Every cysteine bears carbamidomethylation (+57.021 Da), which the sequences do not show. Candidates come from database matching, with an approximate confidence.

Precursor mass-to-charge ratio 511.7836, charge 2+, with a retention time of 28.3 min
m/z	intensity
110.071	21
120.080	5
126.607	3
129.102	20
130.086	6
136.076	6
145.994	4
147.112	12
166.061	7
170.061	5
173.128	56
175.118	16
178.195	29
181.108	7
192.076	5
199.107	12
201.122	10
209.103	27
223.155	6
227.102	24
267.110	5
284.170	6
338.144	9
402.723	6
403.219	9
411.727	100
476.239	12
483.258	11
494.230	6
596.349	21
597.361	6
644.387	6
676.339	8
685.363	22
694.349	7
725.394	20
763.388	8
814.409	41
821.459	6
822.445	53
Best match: SLPELAQHK
Estimated confidence: secure
PTMs: none; Monoisotopic mass: 1021.5556 Da; Error: -2.9 ppm; Share of listed intensity explained: 60%; From protein: BLOC-1-related complex subunit 8 (BORCS8, Q96FH0); Residues: 42-50; Organism: Homo sapiens; Residues whose order the peaks leave open: S1-L2, A6-Q7
Peak labels: 110.071 (imm(H)) | 129.102 (y1-H2O) | 130.086 (y1-NH3) | 147.112 (y1) | 173.128 (a2) | 199.107 (internal-PE-CO) | 201.122 (b2) | 227.102 (internal-PE) | 284.170 (y2) | 402.723 (y7-H2O^2) | 411.727 (y7^2) | 483.258 (y4) | 596.349 (y5) | 676.339 (internal-PELAQH) | 725.394 (y6) | 822.445 (y7)

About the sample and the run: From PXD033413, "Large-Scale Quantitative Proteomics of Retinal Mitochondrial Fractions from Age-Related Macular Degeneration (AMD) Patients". Source organism: Homo sapiens. Conditions of this sample: material: retinal pigment epithelium, organelle-enriched fraction; clinical group: no AMD (Minnesota Grading System stage 1). Digestion of the proteins employed trypsin. The peptides were measured on Orbitrap Fusion Lumos.